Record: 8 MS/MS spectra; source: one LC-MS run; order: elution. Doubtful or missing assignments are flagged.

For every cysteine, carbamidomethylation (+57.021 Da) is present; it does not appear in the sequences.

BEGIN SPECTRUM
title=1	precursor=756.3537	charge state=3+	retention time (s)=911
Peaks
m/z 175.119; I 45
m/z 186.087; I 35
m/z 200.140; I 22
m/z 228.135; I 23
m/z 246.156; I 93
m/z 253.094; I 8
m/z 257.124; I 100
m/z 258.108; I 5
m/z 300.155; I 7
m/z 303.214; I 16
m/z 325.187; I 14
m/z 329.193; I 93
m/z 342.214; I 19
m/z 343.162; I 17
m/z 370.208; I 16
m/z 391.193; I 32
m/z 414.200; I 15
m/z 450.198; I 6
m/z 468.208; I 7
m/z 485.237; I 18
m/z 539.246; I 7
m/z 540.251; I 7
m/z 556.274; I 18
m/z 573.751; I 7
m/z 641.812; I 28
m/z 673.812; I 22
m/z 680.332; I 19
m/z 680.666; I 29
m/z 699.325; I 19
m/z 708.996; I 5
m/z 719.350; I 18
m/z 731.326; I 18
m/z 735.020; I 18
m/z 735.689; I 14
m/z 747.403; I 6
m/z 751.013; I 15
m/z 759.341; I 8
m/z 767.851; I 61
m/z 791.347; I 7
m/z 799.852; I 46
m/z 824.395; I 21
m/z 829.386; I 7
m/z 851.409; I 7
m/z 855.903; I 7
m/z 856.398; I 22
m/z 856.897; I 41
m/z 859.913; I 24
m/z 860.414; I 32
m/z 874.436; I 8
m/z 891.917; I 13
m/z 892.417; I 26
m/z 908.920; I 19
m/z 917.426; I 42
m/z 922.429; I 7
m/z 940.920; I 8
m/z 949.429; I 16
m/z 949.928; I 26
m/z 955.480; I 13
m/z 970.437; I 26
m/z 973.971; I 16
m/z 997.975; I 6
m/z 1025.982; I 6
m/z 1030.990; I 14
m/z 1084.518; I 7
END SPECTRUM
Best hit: AANLDAIHDTVHEM[Dioxidation]ARDEAR
Estimated probability: 80%
Next best: n/a
Ion assignments:
  175.119 y1
  246.156 y2
  257.124 b3
  300.155 int LDA
  342.214 a4
  343.162 int NLD
  370.208 b4
  414.200 int ANLD
  468.208 b5-NH3
  485.237 b5
  539.246 b6-NH3
  556.274 b6
  573.751 y9²⁺
  673.812 y11²⁺
  708.996 y18³⁺
  731.326 y12²⁺
  791.347 y13-NH3²⁺
  799.852 y13²⁺
  856.398 y14²⁺
  856.897 y14²⁺ 13C
  891.917 y15²⁺
  892.417 y15²⁺ 13C
  940.920 y16-NH3²⁺
  949.429 y16²⁺
  949.928 y16²⁺ 13C

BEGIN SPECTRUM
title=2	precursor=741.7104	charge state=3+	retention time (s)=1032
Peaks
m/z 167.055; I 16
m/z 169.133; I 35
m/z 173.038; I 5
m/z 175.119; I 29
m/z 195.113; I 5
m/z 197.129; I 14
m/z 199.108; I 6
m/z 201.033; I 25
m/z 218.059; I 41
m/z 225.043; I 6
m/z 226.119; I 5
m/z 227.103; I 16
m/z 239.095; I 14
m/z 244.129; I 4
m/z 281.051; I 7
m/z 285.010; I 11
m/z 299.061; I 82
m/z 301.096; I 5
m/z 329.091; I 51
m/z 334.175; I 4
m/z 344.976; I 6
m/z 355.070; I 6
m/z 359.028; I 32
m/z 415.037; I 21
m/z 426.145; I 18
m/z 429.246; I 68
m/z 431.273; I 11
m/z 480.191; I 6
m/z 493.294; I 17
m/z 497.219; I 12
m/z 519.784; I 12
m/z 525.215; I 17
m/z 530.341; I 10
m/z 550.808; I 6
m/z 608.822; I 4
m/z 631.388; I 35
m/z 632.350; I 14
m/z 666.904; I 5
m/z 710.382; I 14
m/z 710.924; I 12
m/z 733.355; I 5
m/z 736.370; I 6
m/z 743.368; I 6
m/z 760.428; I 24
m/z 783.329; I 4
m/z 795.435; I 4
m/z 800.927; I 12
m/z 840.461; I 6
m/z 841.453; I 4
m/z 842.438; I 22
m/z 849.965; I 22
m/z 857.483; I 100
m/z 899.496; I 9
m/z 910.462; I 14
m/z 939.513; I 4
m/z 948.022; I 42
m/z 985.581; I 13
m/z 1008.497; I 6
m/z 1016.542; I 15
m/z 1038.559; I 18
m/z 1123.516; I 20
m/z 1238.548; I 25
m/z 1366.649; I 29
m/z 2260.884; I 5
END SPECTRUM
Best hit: CGQ[Ammonia-loss]PVVLRDDDKPETVQKR
Estimated probability: 75%
Next best: n/a
Ion assignments:
  169.133 int PV-CO
  175.119 y1
  197.129 int PV
  199.108 int PE-CO
  218.059 b2
  227.103 int PE
  244.129 int DK
  301.096 a3
  329.091 b3
  426.145 b4
  429.246 y7²⁺
  431.273 y3
  493.294 y8²⁺
  497.219 a5
  525.215 b5
  530.341 y4
  550.808 y9²⁺
  631.388 y5
  632.350 y16³⁺
  760.428 y6
  840.461 y7-NH3
  841.453 y14-NH3²⁺
  849.965 y14²⁺
  857.483 y7
  899.496 y15²⁺
  939.513 y16-NH3²⁺
  948.022 y16²⁺
  985.581 y8
  1008.497 b9
  1123.516 b10
  1238.548 b11
  1366.649 b12

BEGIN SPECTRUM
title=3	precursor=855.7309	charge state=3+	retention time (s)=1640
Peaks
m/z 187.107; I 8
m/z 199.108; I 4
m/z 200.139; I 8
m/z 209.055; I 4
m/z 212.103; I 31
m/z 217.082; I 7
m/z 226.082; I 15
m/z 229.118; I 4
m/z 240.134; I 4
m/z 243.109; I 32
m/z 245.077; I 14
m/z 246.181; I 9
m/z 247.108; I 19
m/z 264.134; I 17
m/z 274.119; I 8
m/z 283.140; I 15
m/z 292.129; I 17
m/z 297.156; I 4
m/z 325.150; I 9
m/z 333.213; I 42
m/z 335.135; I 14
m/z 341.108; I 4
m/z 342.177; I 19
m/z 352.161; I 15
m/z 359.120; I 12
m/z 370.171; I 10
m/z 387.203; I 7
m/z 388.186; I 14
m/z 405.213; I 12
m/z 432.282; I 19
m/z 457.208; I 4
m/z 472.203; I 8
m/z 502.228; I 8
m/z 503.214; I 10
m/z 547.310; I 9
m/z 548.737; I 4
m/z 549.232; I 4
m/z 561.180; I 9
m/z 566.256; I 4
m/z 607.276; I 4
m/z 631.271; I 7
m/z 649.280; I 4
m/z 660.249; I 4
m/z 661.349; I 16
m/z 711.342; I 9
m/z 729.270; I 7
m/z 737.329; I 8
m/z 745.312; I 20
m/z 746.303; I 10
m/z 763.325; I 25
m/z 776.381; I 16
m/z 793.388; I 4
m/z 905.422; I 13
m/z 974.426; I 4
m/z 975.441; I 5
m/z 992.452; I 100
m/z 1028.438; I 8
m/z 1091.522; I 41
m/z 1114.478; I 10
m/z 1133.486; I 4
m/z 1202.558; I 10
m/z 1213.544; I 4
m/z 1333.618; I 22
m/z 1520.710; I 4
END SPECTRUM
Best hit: QYLDENPNASVNQVSEDNDVSVK picked at isotope +1
Estimated probability: 98%
Next best: n/a
PTMs: none
Explained intensity: 79%
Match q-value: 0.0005
Ion assignments:
  187.107 int SV
  212.103 int NP
  217.082 int SE
  229.118 int LD
  243.109 int NQ
  245.077 int DE
  246.181 y2
  264.134 a2
  274.119 b2-H2O
  283.140 int PNA
  292.129 b2
  333.213 y3
  341.108 int DEN-H2O
  342.177 int VNQ
  359.120 int DEN
  370.171 int PNAS
  387.203 b3-H2O
  388.186 b3-NH3
  405.213 b3
  432.282 y4
  472.203 int LDEN
  502.228 b4-H2O
  503.214 b4-NH3
  547.310 y5
  631.271 b5-H2O
  649.280 b5
  661.349 y6
  745.312 b6-H2O
  746.303 b6-NH3
  763.325 b6
  776.381 y7
  905.422 y8
  974.426 b8
  992.452 y9
  1028.438 b9-NH3
  1091.522 y10
  1114.478 b10-H2O
  1202.558 y11-NH3
  1213.544 b11-H2O
  1333.618 y12

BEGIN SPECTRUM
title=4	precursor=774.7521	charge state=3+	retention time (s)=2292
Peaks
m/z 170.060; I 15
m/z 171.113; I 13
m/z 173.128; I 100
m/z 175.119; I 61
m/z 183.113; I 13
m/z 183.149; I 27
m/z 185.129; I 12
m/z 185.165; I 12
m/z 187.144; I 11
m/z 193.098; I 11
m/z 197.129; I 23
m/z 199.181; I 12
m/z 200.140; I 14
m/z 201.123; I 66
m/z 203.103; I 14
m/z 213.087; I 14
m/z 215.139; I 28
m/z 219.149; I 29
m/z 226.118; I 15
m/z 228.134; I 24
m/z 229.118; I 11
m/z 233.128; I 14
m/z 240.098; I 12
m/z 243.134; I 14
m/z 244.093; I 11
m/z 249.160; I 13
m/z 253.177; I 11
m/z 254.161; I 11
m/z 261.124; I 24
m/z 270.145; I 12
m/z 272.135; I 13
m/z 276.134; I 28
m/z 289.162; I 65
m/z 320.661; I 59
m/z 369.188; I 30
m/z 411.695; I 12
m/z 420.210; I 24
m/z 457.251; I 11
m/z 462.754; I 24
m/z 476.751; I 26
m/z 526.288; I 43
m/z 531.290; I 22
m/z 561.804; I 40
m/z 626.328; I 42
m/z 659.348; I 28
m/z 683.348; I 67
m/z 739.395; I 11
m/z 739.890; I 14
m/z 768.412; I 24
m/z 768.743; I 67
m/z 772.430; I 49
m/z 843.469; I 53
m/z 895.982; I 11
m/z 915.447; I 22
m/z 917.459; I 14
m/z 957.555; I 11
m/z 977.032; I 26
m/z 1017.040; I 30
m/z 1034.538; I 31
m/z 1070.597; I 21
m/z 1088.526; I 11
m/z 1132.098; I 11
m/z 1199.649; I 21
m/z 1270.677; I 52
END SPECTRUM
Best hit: RPDRDAQLVAENIALQLENR picked at isotope +1
Estimated probability: 99%
Next best: n/a
PTMs: none
Explained intensity: 65%
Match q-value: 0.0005
Ion assignments:
  171.113 int VA
  175.119 y1
  185.129 int IA
  200.140 int NI-CO
  213.087 int PD
  215.139 int LE-CO
  228.134 int NI
  243.134 int LE
  244.093 int EN
  254.161 b2
  272.135 y2-NH3
  289.162 y2
  320.661 b5²⁺
  369.188 b3
  411.695 b7-NH3²⁺
  420.210 b7²⁺
  476.751 b8²⁺
  526.288 b9²⁺
  531.290 y4
  561.804 b10²⁺
  626.328 b11²⁺
  659.348 y5
  683.348 b12²⁺
  739.890 b13²⁺
  768.412 prec-H2O³⁺
  768.743 prec-NH3³⁺
  772.430 y6
  843.469 y7
  895.982 b16²⁺
  977.032 y17²⁺
  1017.040 b18²⁺
  1034.538 y18²⁺
  1070.597 y9
  1199.649 y10
  1270.677 y11

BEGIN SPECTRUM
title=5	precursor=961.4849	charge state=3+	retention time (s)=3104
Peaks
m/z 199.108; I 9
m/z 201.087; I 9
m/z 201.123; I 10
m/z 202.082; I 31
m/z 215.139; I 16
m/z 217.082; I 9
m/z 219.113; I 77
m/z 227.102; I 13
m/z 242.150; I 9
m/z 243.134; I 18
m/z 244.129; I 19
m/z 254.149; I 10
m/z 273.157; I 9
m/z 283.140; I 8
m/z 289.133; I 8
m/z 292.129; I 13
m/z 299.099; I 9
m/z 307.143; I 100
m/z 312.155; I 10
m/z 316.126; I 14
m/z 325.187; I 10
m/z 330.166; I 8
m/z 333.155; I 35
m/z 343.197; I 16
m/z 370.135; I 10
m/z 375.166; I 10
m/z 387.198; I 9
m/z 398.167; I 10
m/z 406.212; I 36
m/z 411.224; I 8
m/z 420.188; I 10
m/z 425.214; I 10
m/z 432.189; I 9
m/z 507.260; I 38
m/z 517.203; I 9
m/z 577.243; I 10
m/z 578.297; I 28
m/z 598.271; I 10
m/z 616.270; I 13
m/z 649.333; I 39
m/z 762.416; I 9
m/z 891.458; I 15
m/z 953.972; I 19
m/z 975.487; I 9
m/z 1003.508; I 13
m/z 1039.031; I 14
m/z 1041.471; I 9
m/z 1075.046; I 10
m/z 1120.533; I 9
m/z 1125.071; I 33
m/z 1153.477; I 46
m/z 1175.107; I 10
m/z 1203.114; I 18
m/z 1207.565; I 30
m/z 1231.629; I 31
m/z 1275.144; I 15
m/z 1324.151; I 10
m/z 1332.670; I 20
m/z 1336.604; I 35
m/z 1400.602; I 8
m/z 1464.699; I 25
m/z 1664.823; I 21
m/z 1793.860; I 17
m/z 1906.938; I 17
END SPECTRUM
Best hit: FANSGGVTAAVLESLKESNDEIAATVCK picked at isotope +1
Estimated probability: 99%
Next best: n/a
PTMs: only the fixed ones
Explained intensity: 76%
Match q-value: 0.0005
Ion assignments:
  201.123 int VT
  202.082 int NS
  215.139 int LE-CO
  217.082 int ES
  219.113 b2
  242.150 int AAV
  243.134 int LE
  244.129 int TAA
  289.133 y2-H2O
  307.143 y2
  312.155 int LES-H2O
  316.126 b3-NH3
  330.166 int LES
  333.155 b3
  343.197 int VTAA
  406.212 y3
  420.188 b4
  432.189 int ATVC
  507.260 y4
  517.203 b6-NH3
  578.297 y5
  616.270 b7-NH3
  649.333 y6
  762.416 y7
  891.458 y8
  953.972 y17²⁺
  975.487 b11
  1003.508 y18²⁺
  1039.031 y19²⁺
  1120.533 y10
  1125.071 y21²⁺
  1203.114 y23²⁺
  1207.565 y11
  1231.629 y24²⁺
  1275.144 y25²⁺
  1336.604 y12
  1464.699 y13
  1664.823 y15
  1793.860 y16
  1906.938 y17

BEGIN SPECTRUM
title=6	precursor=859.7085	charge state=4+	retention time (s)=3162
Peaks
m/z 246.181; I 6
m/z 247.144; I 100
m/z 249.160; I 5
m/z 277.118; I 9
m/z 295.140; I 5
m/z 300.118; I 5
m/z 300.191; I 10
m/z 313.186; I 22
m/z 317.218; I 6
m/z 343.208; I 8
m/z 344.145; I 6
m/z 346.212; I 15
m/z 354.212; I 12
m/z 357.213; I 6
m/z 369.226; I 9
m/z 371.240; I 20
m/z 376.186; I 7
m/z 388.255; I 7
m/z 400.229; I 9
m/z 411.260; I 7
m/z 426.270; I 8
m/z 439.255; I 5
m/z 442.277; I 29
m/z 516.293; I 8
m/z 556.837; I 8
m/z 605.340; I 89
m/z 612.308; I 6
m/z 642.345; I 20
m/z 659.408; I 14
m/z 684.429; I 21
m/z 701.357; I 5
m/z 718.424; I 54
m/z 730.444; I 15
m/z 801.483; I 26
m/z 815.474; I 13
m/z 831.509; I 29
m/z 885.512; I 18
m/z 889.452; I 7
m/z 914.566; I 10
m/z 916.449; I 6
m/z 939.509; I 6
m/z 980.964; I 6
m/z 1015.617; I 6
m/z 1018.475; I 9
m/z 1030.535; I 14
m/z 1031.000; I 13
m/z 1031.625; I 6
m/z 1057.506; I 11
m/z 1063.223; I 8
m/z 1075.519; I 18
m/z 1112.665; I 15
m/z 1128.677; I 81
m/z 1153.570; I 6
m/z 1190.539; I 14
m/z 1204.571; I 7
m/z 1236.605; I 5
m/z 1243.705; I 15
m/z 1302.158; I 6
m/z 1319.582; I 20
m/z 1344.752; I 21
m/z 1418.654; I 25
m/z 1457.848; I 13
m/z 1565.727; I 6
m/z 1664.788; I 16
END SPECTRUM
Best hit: VFVEDGEGIRTQAFDPSKLTDPSLIIYAPVR picked at isotope +2
Estimated probability: 90%
Next best: n/a
PTMs: none
Explained intensity: 61%
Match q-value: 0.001
Ion assignments:
  247.144 b2
  300.118 int DPS
  313.186 int PSK
  344.145 int VED
  346.212 b3
  354.212 y3-NH3
  371.240 y3
  376.186 int FVE
  411.260 int PSLI
  426.270 int PSKL
  442.277 y4
  605.340 y5
  642.345 int PSKLTD
  718.424 y6
  831.509 y7
  885.512 y16²⁺
  1031.625 y9
  1063.223 y29³⁺
  1128.677 y10
  1153.570 b21²⁺
  1236.605 b23-H2O²⁺
  1243.705 y11
  1302.158 b24²⁺
  1344.752 y12
  1457.848 y13
  1664.788 b15

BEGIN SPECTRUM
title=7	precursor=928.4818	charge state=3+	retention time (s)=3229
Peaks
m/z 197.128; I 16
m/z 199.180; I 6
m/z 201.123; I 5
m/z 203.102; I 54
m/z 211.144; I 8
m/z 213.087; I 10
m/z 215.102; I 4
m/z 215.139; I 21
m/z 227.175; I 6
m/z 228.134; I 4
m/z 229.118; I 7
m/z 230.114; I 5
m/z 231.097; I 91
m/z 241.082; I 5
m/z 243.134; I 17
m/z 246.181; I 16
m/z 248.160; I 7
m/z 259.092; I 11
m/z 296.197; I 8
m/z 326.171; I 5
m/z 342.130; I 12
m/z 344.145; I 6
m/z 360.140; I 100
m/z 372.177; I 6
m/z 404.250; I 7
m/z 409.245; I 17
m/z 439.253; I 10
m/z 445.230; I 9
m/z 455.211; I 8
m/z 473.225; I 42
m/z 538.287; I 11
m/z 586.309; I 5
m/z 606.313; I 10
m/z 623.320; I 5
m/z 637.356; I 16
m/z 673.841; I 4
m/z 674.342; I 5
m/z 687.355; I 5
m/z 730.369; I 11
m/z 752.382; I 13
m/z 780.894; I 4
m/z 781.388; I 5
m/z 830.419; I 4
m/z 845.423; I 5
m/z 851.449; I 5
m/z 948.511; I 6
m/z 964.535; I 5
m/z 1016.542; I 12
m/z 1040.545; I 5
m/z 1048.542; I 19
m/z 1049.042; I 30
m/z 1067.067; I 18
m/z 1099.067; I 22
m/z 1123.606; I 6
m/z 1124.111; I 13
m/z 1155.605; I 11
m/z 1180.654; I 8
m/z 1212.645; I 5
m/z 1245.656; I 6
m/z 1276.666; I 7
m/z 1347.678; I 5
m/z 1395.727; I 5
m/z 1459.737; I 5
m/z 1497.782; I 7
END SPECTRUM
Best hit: TEELITPILDRM[Oxidation]NFELVDVEYVK picked at isotope +1
Estimated probability: 99%
Next best: n/a
PTMs: oxidation on M12
Explained intensity: 83%
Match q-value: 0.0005
Ion assignments:
  197.128 int IT-H2O
  199.180 int LI-CO
  201.123 int LD-CO
  203.102 a2
  211.144 int PI
  213.087 b2-H2O
  215.102 int VD
  215.139 int IT
  227.175 int LI
  229.118 int LD
  231.097 b2
  241.082 int EE-H2O
  243.134 int EL
  246.181 y2
  259.092 int EE
  342.130 b3-H2O
  344.145 int DVE
  360.140 b3
  372.177 int EEL
  409.245 y3
  439.253 int PILD
  445.230 a4
  455.211 b4-H2O
  473.225 b4
  538.287 y4
  586.309 b5
  637.356 y5
  687.355 b6
  752.382 y6
  845.423 b14²⁺
  851.449 y7
  964.535 y8
  1016.542 y17-CH4SO²⁺
  1048.542 y17²⁺
  1049.042 y17²⁺ 13C
  1067.067 y18-CH4SO²⁺
  1099.067 y18²⁺
  1123.606 y19-CH4SO²⁺
  1124.111 y19-CH4SO²⁺ 13C
  1155.605 y19²⁺
  1276.666 y21²⁺

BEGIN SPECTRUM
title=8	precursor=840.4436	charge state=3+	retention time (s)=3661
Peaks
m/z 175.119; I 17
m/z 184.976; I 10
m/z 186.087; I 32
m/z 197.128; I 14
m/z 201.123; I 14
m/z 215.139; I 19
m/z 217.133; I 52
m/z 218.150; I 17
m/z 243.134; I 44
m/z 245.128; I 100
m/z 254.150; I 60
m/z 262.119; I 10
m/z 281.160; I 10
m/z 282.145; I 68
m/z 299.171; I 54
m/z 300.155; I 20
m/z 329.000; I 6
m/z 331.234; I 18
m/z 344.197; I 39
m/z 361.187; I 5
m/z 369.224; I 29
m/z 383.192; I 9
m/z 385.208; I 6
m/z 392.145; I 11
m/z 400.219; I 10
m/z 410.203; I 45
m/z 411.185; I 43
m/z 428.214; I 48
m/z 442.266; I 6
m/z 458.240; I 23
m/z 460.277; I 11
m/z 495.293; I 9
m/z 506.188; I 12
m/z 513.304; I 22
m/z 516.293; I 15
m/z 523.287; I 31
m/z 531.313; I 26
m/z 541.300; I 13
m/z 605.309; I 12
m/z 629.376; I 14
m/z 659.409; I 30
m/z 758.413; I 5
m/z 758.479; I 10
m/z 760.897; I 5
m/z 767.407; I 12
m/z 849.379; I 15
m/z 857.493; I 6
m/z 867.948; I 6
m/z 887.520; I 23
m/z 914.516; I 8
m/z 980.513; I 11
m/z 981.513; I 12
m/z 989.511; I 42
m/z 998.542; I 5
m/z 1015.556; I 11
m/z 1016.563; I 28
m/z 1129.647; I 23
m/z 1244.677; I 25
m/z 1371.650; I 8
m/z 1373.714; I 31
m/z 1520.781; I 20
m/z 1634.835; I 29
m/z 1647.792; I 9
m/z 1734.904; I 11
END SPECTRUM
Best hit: QGIEIPFVNFEDIEEVKAELAK picked at isotope +1
Estimated probability: 99%
Next best: n/a
PTMs: none
Explained intensity: 81%
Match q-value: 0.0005
Ion assignments:
  186.087 b2
  201.123 y2-NH3
  215.139 int IE-CO
  217.133 int PF-CO
  218.150 y2
  243.134 int IE
  245.128 int PF
  262.119 int NF
  281.160 b3-H2O
  282.145 b3-NH3
  299.171 b3
  300.155 int GIE
  331.234 y3
  344.197 int PFV
  361.187 int FVN
  385.208 int AELA
  392.145 int FED
  400.219 a4
  410.203 b4-H2O
  411.185 b4-NH3
  428.214 b4
  442.266 y4-H2O
  458.240 int PFVN
  460.277 y4
  506.188 int NFED
  513.304 y5-H2O
  523.287 b5-H2O
  531.313 y5
  541.300 b5
  605.309 int PFVNF
  659.409 y6
  758.479 y7
  760.897 y13²⁺
  767.407 b7-H2O
  887.520 y8
  980.513 b9-H2O
  981.513 b9-NH3
  989.511 y17²⁺
  1016.563 y9
  1129.647 y10
  1244.677 y11
  1371.650 b12-H2O
  1373.714 y12
  1520.781 y13
  1634.835 y14

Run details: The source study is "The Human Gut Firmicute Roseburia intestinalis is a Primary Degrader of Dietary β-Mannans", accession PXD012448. The sample was prepared from Roseburia intestinalis L1-82. The study asks how the gut Firmicute Roseburia intestinalis degrades dietary β-mannans. Cultures grown on YCFA with glucose or acetylated galactoglucomannan (AcGGM) as sole carbon source were compared by label-free proteomics of gel-fractionated proteins. Sample details: strain: L1-82; genome: PRJNA30005; medium: YCFA with 0.5% acetylated galactoglucomannan; time: mid-exponential phase. The proteins had been digested by trypsin. The instrument in this experiment was Q Exactive; ions were fragmented by HCD.